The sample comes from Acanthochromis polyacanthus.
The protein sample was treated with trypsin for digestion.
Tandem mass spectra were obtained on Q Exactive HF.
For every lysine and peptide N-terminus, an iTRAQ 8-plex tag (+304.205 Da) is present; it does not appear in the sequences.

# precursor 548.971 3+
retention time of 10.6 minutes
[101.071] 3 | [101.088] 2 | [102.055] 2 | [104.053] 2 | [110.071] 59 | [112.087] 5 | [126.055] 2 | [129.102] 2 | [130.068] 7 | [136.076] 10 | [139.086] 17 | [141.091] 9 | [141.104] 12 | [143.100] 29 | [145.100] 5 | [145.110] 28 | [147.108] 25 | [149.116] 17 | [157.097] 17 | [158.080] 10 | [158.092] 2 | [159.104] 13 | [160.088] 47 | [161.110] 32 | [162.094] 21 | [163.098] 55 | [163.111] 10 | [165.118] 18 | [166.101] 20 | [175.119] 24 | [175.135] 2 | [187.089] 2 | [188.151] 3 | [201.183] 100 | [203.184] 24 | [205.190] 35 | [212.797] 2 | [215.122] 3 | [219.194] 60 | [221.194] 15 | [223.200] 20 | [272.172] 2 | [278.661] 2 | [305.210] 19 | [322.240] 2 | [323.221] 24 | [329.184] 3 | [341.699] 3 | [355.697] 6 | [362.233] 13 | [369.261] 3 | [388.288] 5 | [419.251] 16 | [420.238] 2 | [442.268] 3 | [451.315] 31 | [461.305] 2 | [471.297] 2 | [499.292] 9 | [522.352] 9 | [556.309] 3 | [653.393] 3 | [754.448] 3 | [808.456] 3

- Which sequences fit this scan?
  NHTAYTMAK - 99%

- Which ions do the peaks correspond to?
  m/z 104.053: imm. M
m/z 110.071: imm. H
m/z 136.076: imm. Y
m/z 278.661: b2++
m/z 305.210: intact tag
m/z 329.184: b3++
m/z 355.697: b4-H2O++
m/z 419.251: b1
m/z 451.315: y1
m/z 522.352: y2
m/z 556.309: b2
m/z 653.393: y3
m/z 754.448: y4

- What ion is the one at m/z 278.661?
  The signal at m/z 278.661 is annotated b2++: the first 2 residues (NH), charge 2+.

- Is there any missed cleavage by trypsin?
  No missed cleavages.